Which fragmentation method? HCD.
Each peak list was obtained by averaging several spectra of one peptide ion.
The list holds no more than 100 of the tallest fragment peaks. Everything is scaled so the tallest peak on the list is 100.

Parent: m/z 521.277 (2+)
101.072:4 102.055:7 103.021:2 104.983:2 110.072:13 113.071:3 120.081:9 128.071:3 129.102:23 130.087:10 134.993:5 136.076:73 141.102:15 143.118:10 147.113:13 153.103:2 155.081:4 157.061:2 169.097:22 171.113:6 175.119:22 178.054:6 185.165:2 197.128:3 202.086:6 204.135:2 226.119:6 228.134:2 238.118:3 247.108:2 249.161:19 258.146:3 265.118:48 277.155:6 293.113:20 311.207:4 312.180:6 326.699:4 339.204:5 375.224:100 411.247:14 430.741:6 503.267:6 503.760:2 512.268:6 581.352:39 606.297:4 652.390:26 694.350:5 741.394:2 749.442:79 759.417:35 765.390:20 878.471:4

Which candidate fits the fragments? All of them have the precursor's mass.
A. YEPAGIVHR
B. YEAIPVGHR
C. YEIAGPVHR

A, YEPAGIVHR. Per candidate, the matched b and y ions number 9 for A, 6 for B and 7 for C.

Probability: 0.99
Ion assignments: 175.119 is y1; 312.180 is y2; 411.247 is y3; 581.352 is y5; 652.390 is y6; 326.699 is y6++; 749.442 is y7; 375.224 is y7++; 293.113 is b2; 430.741 is y8-H2O++; 265.118 is a2; 512.268 is parent-H2O++; 141.102 is internal PA-CO; 143.118 is internal GI-CO; 169.097 is internal PA; 171.113 is internal GI; 226.119 is internal PAG; 339.204 is internal PAGI; 102.055 is imm(E); 110.072 is imm(H); 136.076 is imm(Y)